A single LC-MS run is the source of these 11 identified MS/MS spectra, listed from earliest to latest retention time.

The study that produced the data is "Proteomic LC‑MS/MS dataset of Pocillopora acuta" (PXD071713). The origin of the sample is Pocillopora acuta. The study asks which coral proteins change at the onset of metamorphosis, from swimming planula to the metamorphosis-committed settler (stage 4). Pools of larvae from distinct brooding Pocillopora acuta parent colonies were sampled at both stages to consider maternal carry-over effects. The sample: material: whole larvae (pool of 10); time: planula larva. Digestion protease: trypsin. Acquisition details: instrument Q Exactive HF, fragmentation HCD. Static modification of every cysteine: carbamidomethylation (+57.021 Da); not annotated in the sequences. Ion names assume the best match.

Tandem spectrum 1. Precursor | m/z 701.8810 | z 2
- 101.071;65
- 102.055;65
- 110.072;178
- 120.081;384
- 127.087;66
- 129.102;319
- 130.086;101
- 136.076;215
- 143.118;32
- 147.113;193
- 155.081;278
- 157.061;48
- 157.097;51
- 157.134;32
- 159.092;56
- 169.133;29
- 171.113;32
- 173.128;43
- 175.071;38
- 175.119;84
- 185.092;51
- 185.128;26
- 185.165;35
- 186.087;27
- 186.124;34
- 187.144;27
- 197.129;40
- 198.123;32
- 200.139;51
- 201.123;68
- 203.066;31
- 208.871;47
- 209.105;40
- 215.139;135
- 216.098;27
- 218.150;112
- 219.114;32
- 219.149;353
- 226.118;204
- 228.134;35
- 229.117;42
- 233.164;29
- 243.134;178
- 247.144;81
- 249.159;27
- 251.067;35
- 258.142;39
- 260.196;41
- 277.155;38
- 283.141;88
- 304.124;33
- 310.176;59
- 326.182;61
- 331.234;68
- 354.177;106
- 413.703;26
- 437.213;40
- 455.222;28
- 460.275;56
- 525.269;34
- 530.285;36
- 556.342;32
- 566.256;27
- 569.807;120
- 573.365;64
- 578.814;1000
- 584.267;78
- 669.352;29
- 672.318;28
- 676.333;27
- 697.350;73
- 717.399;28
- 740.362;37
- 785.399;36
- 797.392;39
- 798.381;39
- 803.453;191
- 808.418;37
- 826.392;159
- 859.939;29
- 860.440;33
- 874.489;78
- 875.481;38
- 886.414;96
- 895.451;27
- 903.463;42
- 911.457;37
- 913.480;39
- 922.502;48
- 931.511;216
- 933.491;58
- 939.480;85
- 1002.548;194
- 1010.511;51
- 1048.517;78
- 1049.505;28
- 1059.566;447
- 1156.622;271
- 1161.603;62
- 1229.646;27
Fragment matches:
m/z 102.055: imm(E)
m/z 120.081: imm(F)
m/z 127.087: PG-28 internal
m/z 129.102: y1-18
m/z 130.086: y1-17
m/z 147.113: y1
m/z 155.081: PG internal
m/z 157.134: LA-28 internal
m/z 169.133: VP-28 internal
m/z 185.128: LA internal
m/z 186.087: GAG internal
m/z 197.129: VP internal
m/z 200.139: y2-18
m/z 201.123: y2-17
m/z 215.139: EI-28 internal
m/z 218.150: y2
m/z 219.149: a2
m/z 226.118: PGA internal
m/z 243.134: EI internal
m/z 247.144: b2
m/z 283.141: PGAG internal
m/z 326.182: b3-18
m/z 331.234: y3
m/z 354.177: PGAGA internal
m/z 455.222: PGAGAT internal
m/z 460.275: y4
m/z 530.285: y11(2+)
m/z 569.807: y12-18(2+)
m/z 573.365: y5
m/z 578.814: y12(2+)
m/z 803.453: y7
m/z 874.489: y8
m/z 931.511: y9
m/z 1002.548: y10
m/z 1059.566: y11
m/z 1156.622: y12
ID: FVPGAGATEIELAK (prob. 99%)

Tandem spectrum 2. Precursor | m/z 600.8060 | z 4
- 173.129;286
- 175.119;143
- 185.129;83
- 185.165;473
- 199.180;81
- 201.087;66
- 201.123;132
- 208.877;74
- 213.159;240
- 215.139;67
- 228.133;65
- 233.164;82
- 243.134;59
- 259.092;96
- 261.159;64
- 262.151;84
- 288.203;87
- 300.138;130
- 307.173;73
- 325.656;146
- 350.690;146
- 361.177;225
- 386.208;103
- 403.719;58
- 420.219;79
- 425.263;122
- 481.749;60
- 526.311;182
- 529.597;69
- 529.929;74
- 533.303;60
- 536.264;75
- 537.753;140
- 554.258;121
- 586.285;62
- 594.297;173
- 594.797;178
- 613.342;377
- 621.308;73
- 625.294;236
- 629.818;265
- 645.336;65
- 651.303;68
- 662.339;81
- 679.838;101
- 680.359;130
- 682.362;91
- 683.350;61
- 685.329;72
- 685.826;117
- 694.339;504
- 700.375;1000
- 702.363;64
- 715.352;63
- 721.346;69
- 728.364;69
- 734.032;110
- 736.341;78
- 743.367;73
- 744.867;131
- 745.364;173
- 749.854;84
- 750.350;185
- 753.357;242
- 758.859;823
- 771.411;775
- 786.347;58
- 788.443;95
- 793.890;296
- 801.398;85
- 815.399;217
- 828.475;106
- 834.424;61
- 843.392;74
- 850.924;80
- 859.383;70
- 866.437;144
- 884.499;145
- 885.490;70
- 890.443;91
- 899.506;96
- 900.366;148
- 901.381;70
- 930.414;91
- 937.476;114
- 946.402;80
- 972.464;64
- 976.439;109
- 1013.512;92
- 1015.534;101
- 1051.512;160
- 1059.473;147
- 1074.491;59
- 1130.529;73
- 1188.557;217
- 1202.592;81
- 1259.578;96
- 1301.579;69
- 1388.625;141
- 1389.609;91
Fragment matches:
m/z 173.129: SL-28 internal
m/z 175.119: y1
m/z 185.129: LA internal
m/z 201.087: AE internal
m/z 201.123: SL internal
m/z 215.139: LE-28 internal
m/z 243.134: LE internal
m/z 259.092: EE internal
m/z 288.203: y2
m/z 307.173: y5(2+)
m/z 350.690: y6(2+)
m/z 386.208: y7(2+)
m/z 420.219: b11(3+)
m/z 425.263: y3
m/z 526.311: y4
m/z 537.753: b9(2+)
m/z 594.297: b10(2+)
m/z 594.797: b10(2+) M+1
m/z 613.342: y5
m/z 621.308: b11-17(2+)
m/z 629.818: b11(2+)
m/z 682.362: y6-18
m/z 683.350: y6-17
m/z 685.329: b12-18(2+)
m/z 685.826: b12-17(2+)
m/z 694.339: b12(2+)
m/z 700.375: y6
m/z 728.364: y13(2+)
m/z 749.854: b13-18(2+)
m/z 750.350: b13-17(2+)
m/z 758.859: b13(2+)
m/z 771.411: y7
m/z 815.399: b14(2+)
m/z 850.924: b15(2+)
m/z 884.499: y8
m/z 1074.491: b9
ID: KSLESERDELAEELASSTHLR (prob. 99%)

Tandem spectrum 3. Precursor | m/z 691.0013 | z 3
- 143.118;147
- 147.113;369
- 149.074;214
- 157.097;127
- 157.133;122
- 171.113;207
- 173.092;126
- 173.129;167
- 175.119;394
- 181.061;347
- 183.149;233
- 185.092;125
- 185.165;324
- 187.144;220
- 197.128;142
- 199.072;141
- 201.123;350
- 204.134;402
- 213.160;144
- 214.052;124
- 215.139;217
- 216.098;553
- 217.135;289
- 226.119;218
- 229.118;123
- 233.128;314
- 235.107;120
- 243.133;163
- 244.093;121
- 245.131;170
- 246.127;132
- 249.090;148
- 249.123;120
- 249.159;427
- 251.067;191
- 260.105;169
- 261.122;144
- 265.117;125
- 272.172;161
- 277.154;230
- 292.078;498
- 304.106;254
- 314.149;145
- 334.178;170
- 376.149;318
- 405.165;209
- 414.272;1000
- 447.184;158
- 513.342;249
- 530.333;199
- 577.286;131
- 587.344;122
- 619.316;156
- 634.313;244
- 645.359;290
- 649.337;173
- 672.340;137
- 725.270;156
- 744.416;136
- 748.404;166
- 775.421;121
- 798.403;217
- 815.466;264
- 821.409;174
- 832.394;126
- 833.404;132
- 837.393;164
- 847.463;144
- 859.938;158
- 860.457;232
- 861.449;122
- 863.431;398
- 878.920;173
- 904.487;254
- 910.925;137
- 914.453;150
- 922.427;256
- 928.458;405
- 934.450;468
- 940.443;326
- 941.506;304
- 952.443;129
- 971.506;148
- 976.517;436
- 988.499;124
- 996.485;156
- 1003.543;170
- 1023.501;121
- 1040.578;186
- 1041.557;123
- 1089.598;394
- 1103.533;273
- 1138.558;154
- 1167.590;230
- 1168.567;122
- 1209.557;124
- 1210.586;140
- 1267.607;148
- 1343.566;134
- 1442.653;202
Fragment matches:
m/z 147.113: y1
m/z 199.072: b2-17
m/z 204.134: y2
m/z 216.098: b2
m/z 376.149: PYD internal
m/z 414.272: y4
m/z 447.184: PYDA internal
m/z 513.342: y5
m/z 798.403: y14(2+)
m/z 904.487: y8
m/z 928.458: y16(2+)
m/z 934.450: b16(2+)
m/z 1003.543: y9
ID: SQPYDAYDKVEFDVPIGK (prob. 90%)

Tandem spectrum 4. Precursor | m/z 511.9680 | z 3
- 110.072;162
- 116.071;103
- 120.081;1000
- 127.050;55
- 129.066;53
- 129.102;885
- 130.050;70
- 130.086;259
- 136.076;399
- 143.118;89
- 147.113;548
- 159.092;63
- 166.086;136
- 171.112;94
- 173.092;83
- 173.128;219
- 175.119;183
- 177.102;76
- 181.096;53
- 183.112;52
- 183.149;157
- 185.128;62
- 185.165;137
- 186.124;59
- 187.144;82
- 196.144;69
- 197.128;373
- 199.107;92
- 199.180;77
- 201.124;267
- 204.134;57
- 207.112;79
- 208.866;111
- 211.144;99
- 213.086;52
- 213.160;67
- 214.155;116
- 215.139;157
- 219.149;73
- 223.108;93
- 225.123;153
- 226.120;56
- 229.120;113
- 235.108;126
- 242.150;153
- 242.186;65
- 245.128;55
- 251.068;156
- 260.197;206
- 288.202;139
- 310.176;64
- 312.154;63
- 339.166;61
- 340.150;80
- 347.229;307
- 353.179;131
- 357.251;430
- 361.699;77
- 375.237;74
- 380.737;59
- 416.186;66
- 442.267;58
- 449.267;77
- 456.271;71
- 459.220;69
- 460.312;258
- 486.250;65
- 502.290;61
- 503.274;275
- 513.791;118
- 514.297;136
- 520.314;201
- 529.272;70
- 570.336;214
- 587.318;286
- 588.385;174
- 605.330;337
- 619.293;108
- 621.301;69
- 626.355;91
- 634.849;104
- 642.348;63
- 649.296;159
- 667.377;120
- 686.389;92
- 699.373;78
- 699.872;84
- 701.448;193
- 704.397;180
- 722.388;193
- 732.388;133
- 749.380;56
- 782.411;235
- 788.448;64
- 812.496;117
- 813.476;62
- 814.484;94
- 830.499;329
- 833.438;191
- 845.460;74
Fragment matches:
m/z 120.081: imm(F)
m/z 129.102: y1-18
m/z 130.086: y1-17
m/z 147.113: y1
m/z 242.186: y2-18
m/z 260.197: y2
m/z 347.229: y3
m/z 375.237: b3
m/z 442.267: LQIS internal
m/z 460.312: y4
m/z 587.318: b5-18
m/z 605.330: b5
m/z 686.389: b6-18
m/z 704.397: b6
m/z 813.476: y7-17
m/z 830.499: y7
m/z 833.438: b7
ID: KFVETVELQISLK (prob. 99%)

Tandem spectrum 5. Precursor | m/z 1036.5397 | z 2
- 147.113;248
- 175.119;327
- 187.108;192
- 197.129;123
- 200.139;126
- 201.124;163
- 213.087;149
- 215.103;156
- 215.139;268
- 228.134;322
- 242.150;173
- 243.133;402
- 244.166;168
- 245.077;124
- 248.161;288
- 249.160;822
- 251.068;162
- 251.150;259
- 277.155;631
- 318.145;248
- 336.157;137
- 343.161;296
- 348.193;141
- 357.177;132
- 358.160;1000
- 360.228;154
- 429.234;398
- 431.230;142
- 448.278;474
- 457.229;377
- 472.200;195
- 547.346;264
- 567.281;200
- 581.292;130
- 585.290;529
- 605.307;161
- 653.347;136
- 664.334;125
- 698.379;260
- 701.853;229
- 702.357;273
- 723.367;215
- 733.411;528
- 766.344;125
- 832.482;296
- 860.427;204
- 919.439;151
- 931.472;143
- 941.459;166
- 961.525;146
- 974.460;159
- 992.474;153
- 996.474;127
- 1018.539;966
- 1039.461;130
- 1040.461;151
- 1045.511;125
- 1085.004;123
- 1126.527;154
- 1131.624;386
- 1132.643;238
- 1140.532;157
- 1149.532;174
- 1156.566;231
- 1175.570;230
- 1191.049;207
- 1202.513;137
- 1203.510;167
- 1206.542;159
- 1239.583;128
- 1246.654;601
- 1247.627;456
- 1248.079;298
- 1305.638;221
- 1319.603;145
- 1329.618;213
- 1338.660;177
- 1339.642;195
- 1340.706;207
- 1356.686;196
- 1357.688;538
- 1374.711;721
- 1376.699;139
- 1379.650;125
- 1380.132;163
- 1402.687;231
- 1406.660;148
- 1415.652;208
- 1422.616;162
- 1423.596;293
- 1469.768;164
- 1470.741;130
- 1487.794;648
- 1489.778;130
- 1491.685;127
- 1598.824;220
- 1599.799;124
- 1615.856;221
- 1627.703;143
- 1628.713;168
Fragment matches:
m/z 147.113: y1
m/z 187.108: VS internal
m/z 200.139: VQ-28 internal
m/z 201.124: SI internal
m/z 215.103: DV internal
m/z 215.139: a2
m/z 228.134: VQ internal
m/z 242.150: QI internal
m/z 243.133: b2
m/z 245.077: ED internal
m/z 248.161: y2
m/z 343.161: DVQ internal
m/z 357.177: IQD internal
m/z 358.160: b3
m/z 429.234: a4
m/z 448.278: y4
m/z 457.229: b4
m/z 547.346: y5
m/z 567.281: b5-18
m/z 585.290: b5
m/z 698.379: b6
m/z 733.411: y7
m/z 832.482: y8
m/z 941.459: b8
m/z 961.525: y9
m/z 1018.539: y10
m/z 1131.624: y11
m/z 1246.654: y12
m/z 1357.688: y13-17
m/z 1374.711: y13
m/z 1487.794: y14
m/z 1598.824: y15-17
m/z 1615.856: y15
ID: LEDVQIQDLGEVGEVSITK (prob. 99%)

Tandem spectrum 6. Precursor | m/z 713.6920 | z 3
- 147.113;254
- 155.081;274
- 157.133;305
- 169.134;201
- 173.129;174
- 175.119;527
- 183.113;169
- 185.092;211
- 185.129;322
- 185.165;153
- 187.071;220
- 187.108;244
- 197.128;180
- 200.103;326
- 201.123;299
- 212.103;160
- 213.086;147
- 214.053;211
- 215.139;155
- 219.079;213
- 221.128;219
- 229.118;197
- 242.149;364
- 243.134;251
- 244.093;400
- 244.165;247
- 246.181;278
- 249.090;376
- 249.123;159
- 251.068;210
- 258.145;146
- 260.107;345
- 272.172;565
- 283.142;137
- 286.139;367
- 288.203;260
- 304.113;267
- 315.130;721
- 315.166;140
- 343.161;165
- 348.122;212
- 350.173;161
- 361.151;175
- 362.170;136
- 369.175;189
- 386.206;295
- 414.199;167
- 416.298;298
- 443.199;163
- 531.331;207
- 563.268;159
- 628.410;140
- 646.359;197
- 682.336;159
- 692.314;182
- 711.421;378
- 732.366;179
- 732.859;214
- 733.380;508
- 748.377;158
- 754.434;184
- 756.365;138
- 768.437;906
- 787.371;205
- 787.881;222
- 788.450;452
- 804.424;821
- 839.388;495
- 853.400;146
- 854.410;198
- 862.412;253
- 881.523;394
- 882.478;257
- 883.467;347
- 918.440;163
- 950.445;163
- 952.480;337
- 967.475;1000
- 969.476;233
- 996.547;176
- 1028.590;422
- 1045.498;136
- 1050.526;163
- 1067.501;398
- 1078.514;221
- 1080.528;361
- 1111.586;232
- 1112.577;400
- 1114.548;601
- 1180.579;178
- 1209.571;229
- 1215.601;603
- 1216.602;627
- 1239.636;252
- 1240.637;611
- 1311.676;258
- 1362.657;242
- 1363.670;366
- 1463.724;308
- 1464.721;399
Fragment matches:
m/z 147.113: y1
m/z 185.092: b2-64
m/z 246.181: y2
m/z 249.090: b2
m/z 362.170: b3
m/z 748.377: y7
m/z 952.480: y9
m/z 1067.501: y10
m/z 1180.579: y11
ID: TM[+15.9949]LELLNQLDGFDSKGDVK (prob. 90%)

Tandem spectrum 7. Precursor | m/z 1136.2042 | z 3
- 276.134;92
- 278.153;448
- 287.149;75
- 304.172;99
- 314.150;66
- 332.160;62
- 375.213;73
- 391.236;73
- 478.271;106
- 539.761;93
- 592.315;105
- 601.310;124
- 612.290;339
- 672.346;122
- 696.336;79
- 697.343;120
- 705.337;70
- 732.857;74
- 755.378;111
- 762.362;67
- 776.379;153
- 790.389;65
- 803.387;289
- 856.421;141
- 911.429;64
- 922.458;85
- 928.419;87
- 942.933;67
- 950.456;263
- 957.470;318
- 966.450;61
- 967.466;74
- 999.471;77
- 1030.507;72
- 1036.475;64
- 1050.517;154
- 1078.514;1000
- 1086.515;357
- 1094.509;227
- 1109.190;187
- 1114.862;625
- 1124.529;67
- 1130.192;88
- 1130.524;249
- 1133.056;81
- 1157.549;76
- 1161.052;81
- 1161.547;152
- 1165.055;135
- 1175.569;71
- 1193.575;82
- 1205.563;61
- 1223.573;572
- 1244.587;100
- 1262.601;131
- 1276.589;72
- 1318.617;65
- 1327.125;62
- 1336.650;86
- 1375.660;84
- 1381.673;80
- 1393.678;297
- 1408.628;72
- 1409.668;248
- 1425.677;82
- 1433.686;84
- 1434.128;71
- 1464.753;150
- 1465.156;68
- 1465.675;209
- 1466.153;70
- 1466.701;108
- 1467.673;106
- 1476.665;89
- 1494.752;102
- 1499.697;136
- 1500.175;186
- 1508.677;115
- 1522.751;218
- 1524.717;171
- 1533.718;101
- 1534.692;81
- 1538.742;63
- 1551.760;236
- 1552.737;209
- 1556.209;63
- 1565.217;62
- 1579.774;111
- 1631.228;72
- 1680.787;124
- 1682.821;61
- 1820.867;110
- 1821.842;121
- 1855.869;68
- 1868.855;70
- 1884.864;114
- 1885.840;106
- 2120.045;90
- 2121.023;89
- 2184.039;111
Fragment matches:
m/z 276.134: FQ internal
m/z 278.153: y2
m/z 287.149: b2-17
m/z 304.172: b2
m/z 314.150: PSF-18 internal
m/z 332.160: PSF internal
m/z 375.213: b3
m/z 391.236: y3
m/z 478.271: y4
m/z 539.761: b9(2+)
m/z 592.315: y5
m/z 601.310: b5
m/z 612.290: y10(2+)
m/z 672.346: b6
m/z 696.336: b12-18(2+)
m/z 697.343: y12(2+)
m/z 705.337: b12(2+)
m/z 732.857: y13(2+)
m/z 755.378: y6
m/z 776.379: y14(2+)
m/z 790.389: b14(2+)
m/z 803.387: b7
m/z 856.421: y7
m/z 922.458: a8
m/z 928.419: b16(2+)
m/z 942.933: y17(2+)
m/z 950.456: b8
m/z 957.470: y8
m/z 967.466: y18-64(2+)
m/z 999.471: y18(2+)
m/z 1050.517: a9
m/z 1078.514: b9
m/z 1086.515: y9
m/z 1114.862: prec-64(3+)
m/z 1130.192: prec-18(3+)
m/z 1130.524: prec-17(3+)
m/z 1157.549: b10-18
m/z 1161.052: b21(2+)
m/z 1161.547: b21(2+) M+1
m/z 1165.055: y21(2+)
m/z 1175.569: b10
m/z 1205.563: y10-18
m/z 1223.573: y10
m/z 1244.587: b11-18
m/z 1262.601: b11
m/z 1336.650: y11
m/z 1375.660: y12-18
m/z 1381.673: a12
m/z 1393.678: y12
m/z 1409.668: b12
m/z 1465.156: b26(2+)
m/z 1494.752: a13
m/z 1500.175: b27-17(2+)
m/z 1508.677: b27(2+)
m/z 1522.751: b13
m/z 1551.760: y14
m/z 1556.209: b28-18(2+)
m/z 1565.217: b28(2+)
m/z 1579.774: b14
m/z 1680.787: y15
m/z 1855.869: b16
m/z 1884.864: y17
m/z 2184.039: b20
ID: FRAPEAMFQPSFLGM[+15.9949]ESAGIHETTYNSIMK (prob. 99%)

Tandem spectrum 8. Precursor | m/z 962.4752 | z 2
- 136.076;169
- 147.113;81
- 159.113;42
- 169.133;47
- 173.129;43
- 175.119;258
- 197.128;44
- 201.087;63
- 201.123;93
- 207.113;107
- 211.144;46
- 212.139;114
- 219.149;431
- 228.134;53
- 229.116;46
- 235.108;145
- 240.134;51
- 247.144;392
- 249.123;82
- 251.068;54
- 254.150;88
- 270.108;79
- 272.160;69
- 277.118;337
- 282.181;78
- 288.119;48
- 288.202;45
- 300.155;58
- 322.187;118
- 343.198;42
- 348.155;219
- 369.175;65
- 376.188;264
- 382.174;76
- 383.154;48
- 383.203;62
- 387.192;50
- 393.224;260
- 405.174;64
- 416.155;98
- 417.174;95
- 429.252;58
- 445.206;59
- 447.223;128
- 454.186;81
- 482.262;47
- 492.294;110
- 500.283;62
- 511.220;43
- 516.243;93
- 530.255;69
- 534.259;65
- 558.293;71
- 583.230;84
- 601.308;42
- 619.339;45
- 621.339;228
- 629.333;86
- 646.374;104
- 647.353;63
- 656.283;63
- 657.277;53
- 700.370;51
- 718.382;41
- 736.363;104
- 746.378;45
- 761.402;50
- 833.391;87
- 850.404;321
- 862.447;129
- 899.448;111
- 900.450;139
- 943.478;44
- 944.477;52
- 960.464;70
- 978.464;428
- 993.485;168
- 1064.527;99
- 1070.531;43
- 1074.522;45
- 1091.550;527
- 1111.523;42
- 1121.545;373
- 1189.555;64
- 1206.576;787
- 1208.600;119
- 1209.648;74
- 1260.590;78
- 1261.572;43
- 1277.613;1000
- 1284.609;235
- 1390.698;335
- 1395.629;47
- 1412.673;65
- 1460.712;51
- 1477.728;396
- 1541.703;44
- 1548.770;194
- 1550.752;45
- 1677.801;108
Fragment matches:
m/z 173.129: SL-28 internal
m/z 175.119: y1
m/z 201.087: EA internal
m/z 201.123: SL internal
m/z 219.149: a2
m/z 229.116: DL internal
m/z 247.144: b2
m/z 249.123: FE-28 internal
m/z 254.150: ASL-18 internal
m/z 270.108: EAS-18 internal
m/z 272.160: ASL internal
m/z 277.118: FE internal
m/z 288.119: EAS internal
m/z 300.155: LAD internal
m/z 322.187: y2
m/z 343.198: ASLA internal
m/z 348.155: FEA internal
m/z 376.188: b3
m/z 393.224: y3
m/z 447.223: b4
m/z 492.294: y4
m/z 516.243: b5-18
m/z 534.259: b5
m/z 621.339: y5
m/z 629.333: b6-18
m/z 700.370: b7-18
m/z 718.382: b7
m/z 736.363: y6
m/z 850.404: y7
m/z 960.464: y8-18
m/z 978.464: y8
m/z 1074.522: y9-17
m/z 1091.550: y9
m/z 1189.555: y10-17
m/z 1206.576: y10
m/z 1260.590: y11-17
m/z 1277.613: y11
m/z 1390.698: y12
m/z 1460.712: y13-17
m/z 1477.728: y13
m/z 1548.770: y14
m/z 1677.801: y15
ID: VFEASLADLQNDEVAFR (prob. 99%)

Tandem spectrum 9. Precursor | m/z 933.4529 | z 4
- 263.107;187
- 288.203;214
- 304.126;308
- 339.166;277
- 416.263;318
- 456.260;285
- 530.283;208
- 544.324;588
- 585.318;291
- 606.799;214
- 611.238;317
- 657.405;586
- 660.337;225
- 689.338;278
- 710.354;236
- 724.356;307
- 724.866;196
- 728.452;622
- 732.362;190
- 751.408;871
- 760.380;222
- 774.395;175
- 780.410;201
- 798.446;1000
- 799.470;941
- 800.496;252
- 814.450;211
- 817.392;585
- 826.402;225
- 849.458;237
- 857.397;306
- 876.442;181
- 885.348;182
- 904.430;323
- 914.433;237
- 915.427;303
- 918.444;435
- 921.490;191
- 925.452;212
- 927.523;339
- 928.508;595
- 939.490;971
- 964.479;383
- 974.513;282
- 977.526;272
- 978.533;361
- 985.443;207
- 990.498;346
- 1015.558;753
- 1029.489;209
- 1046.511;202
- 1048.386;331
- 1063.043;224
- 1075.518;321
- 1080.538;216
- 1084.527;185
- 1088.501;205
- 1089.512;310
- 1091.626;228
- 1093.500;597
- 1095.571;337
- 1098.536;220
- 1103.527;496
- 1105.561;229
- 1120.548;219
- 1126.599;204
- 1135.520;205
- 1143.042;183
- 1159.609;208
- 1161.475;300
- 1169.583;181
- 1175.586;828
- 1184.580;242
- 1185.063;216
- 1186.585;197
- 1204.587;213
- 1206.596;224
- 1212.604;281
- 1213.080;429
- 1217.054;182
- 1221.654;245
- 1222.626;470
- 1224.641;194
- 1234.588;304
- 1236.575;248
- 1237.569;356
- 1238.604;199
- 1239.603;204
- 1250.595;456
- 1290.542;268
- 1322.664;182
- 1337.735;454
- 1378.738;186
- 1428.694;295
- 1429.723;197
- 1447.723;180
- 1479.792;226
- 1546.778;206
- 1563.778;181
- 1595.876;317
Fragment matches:
m/z 288.203: y2
m/z 416.263: y3
m/z 544.324: y4
m/z 657.405: y5
m/z 728.452: y6
m/z 799.470: y7
m/z 857.397: b8
m/z 914.433: b17(2+)
m/z 928.508: y8
m/z 985.443: b9
m/z 1015.558: y9
m/z 1080.538: b10-18
m/z 1093.500: b21(2+)
m/z 1098.536: b10
m/z 1143.042: b22(2+)
m/z 1169.583: b11
m/z 1175.586: y10
m/z 1206.596: y34(3+)
m/z 1213.080: b24-18(2+)
m/z 1237.569: y23-17(2+)
m/z 1428.694: y27-18(2+)
m/z 1429.723: y13-17
ID: LGDDVDLEQIAAETHGYVGSDVASLCSEAALQQIR (prob. 99%)

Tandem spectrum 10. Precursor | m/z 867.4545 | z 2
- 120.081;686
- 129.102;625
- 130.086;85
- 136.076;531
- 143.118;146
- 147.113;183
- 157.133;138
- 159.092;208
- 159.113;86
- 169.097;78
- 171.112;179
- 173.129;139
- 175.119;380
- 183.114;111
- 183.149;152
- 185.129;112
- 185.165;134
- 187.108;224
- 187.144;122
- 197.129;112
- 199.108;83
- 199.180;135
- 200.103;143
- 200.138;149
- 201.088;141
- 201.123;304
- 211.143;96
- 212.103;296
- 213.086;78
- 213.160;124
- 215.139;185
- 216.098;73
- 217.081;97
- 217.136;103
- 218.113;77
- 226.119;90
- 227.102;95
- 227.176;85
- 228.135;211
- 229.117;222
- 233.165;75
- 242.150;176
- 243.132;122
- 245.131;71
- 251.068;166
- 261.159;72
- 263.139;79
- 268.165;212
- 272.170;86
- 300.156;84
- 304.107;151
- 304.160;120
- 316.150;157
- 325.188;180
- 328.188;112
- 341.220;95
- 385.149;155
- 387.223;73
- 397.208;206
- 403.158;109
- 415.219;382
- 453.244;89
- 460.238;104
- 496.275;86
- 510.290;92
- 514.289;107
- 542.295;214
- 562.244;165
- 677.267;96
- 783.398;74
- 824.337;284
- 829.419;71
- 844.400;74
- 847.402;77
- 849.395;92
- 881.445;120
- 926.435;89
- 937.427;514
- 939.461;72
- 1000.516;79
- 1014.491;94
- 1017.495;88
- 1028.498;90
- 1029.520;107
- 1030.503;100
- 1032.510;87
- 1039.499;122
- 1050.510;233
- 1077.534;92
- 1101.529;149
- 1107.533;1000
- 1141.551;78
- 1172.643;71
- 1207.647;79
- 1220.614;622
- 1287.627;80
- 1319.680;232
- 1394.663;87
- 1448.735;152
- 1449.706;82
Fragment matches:
m/z 120.081: imm(F)
m/z 159.113: a2
m/z 169.097: b2-18
m/z 175.119: y1
m/z 187.108: b2
m/z 268.165: b3-18
m/z 304.160: y2
m/z 316.150: SVE internal
m/z 328.188: VEV internal
m/z 387.223: a4
m/z 397.208: b4-18
m/z 415.219: b4
m/z 496.275: b5-18
m/z 514.289: b5
m/z 562.244: y4
m/z 677.267: y5
m/z 824.337: y6
m/z 937.427: y7
m/z 1032.510: y8-18
m/z 1050.510: y8
m/z 1107.533: y9
m/z 1172.643: b11
m/z 1220.614: y10
m/z 1319.680: y11
m/z 1448.735: y12
ID: VSVEVLGIIFDEEER (prob. 99%)

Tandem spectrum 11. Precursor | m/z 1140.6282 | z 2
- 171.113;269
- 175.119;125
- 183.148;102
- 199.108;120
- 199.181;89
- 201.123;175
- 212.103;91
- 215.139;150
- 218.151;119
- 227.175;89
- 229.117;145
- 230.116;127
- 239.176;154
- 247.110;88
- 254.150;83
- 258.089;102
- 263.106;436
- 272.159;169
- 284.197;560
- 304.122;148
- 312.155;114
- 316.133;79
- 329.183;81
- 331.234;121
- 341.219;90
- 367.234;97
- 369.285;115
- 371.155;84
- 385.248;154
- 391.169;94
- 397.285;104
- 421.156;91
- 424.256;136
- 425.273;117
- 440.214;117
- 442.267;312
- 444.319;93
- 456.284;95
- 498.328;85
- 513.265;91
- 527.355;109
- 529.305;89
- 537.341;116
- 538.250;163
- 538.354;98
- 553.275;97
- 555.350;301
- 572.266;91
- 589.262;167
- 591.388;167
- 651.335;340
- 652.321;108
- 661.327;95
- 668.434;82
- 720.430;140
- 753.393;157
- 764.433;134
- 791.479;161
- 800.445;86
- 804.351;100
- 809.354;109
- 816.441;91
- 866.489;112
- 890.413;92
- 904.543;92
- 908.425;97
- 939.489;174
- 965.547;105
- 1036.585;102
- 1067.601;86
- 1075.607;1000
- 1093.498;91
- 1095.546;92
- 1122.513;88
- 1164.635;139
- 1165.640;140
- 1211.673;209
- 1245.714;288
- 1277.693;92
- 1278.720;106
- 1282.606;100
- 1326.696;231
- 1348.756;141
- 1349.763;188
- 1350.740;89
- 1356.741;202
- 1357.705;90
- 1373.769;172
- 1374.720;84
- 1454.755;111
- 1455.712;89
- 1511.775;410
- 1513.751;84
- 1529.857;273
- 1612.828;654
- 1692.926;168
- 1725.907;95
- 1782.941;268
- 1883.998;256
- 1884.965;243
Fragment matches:
m/z 171.113: b2
m/z 201.123: y2-17
m/z 218.151: y2
m/z 254.150: ITG-18 internal
m/z 272.159: ITG internal
m/z 284.197: b3
m/z 329.183: GITG internal
m/z 331.234: y3
m/z 369.285: a4
m/z 385.248: LITG internal
m/z 397.285: b4
m/z 444.319: y4
m/z 498.328: b5
m/z 527.355: a6
m/z 537.341: b6-18
m/z 555.350: b6
m/z 591.388: y5
m/z 668.434: b7
m/z 720.430: y6
m/z 904.543: y8
m/z 1211.673: y11
m/z 1326.696: y12
m/z 1454.755: y13
m/z 1511.775: y14
m/z 1612.828: y15
m/z 1725.907: y16
m/z 1782.941: y17
ID: VALITGITGQDGSYLAEFLLAK (prob. 99%)